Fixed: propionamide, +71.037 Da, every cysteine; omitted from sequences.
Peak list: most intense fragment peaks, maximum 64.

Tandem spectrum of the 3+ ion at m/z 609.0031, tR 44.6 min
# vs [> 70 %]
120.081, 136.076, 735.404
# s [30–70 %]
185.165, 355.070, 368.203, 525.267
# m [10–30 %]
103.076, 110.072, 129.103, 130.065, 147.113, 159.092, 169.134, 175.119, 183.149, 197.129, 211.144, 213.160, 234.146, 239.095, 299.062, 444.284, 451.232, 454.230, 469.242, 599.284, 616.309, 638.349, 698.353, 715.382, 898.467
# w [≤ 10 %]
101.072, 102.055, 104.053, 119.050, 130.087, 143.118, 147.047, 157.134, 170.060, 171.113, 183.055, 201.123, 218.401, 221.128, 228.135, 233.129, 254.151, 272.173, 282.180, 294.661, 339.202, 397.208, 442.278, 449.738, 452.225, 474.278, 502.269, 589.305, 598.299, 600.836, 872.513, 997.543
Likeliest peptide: LVPVGNTFVYPIAGYSK
Confidence: confident
Modified residues: none
Molecular formula: C88H133N19O23
Calculated monoisotopic mass: 1823.9822 Da
Mass error: +2.9 ppm
Intensity explained: 63%
Bonds covered: 10 of 16
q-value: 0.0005
Measured neutral mass: 1823.987 Da
Residues whose order the peaks leave open: L1-V2, P3-F8
Ions assigned: 120.08 -> imm(F), 129.10 -> y1-H2O, 130.09 -> y1-NH3, 136.08 -> imm(Y), 147.11 -> y1, 169.13 -> internal-VP-CO, 183.15 -> internal-PI-CO, 185.17 -> a2, 197.13 -> internal-VP, 211.14 -> internal-PI, 213.16 -> b2, 234.15 -> y2, 254.15 -> internal-PVG, 282.18 -> internal-PIA, 339.20 -> internal-PIAG, 368.20 -> y7 2+, 397.21 -> y3, 449.74 -> y8 2+, 454.23 -> y4, 469.24 -> internal-PVGNT, 502.27 -> internal-PIAGY, 525.27 -> y5, 616.31 -> internal-PVGNTF, 638.35 -> y6, 735.40 -> y7, 898.47 -> y8, 997.54 -> y9

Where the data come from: Protease used: trypsin. The peptides were measured on Q Exactive.